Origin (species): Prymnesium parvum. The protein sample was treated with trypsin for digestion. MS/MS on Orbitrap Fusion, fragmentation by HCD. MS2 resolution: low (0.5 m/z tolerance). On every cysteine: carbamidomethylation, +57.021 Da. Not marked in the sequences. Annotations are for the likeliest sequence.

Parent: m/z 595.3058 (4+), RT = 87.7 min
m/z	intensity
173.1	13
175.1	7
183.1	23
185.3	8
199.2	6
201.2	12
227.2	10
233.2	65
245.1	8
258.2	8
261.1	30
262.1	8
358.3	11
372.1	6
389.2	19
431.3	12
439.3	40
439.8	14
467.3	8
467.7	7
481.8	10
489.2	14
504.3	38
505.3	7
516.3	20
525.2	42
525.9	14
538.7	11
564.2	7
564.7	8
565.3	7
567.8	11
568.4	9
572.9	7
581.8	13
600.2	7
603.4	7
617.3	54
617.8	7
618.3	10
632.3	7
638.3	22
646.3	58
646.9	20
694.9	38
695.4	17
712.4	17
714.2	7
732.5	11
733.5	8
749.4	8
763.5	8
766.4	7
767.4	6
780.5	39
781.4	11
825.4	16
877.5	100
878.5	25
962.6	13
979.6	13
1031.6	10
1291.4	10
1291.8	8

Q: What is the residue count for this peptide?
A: Residues: 20.

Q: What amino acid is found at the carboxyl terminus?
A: Lysine, i.e. K.

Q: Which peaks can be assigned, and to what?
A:
y3: 389.2
y5: 617.3
y6: 780.5
y7: 877.5
y7++: 439.3
b2: 261.1
b6: 712.4
b7: 825.4
b8: 962.6
b8++: 481.8
b9++: 525.2
b10++: 581.8
b11: 1291.8
b11++: 646.3
b11+++: 431.3
b12++: 694.9
y2-NH3: 258.2
y3-NH3: 372.1
y6-NH3: 763.5
b9-H2O: 1031.6
b10-H2O++: 572.9
a2: 233.2
y4 or b4: 504.3
y6 isotope: 781.4
y7 isotope: 878.5

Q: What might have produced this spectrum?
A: {"IFNEHALHSIEPLPYLDNQK": "99%"}

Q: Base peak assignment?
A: The m/z 877.5 peak is y7, meaning the last 7 residues (PYLDNQK), charge 1+.

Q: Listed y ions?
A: y3, y5, y6 and y7.

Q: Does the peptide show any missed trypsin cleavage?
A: The peptide contains none.

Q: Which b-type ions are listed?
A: b2, b6, b7, b8, b9, b10, b11 and b12.